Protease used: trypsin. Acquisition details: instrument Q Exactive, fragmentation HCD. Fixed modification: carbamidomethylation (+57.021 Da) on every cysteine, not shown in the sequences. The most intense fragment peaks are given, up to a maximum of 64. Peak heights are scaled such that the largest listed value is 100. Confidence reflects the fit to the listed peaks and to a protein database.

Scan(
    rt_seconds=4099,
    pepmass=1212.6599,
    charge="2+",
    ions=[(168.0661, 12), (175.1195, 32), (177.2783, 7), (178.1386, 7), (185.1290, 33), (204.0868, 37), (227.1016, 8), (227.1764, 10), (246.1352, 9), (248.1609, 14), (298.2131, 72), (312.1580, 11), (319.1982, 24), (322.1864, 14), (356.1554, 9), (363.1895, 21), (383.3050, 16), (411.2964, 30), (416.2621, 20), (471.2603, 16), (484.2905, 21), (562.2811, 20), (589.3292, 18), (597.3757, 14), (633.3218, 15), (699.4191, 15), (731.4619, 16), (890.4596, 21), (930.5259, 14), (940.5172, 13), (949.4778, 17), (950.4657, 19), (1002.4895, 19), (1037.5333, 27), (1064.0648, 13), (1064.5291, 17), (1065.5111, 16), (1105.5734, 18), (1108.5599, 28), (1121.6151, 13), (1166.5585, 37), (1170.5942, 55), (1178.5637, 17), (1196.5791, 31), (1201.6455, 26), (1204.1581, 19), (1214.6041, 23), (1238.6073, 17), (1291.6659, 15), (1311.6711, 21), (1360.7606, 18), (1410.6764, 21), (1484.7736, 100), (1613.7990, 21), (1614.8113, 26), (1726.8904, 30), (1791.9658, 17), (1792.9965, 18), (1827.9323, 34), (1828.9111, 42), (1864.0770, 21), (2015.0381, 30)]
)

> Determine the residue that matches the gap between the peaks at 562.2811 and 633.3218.
Gap of 71.0407 observed, consistent with residue mass 71.0371 for alanine (A).

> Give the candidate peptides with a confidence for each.
1. AILLWTLEPGERDALLANEATK | confident, 99%

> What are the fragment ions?
b(2): 185.1290
y(2): 248.1609
b(3): 298.2131
y(3): 319.1982
b(4): 411.2964
y(5): 562.2811
b(5): 597.3757
y(6): 633.3218
y(9): 930.5259
y(19)++: 1064.0648
y(11): 1201.6455
precursor-NH3++: 1204.1581
y(14): 1484.7736
y(15): 1613.7990
y(15) 13C: 1614.8113
y(16): 1726.8904
y(17): 1827.9323

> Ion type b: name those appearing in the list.
b2, b3, b4 and b5.

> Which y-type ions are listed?
y2, y3, y5, y6, y9, y11, y14, y15, y16, y17 and y19.

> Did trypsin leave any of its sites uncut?
Number missed: 1, directly after R12.

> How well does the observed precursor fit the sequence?
Using the theoretical m/z of 1212.6603, one obtains an error of -0.3 ppm.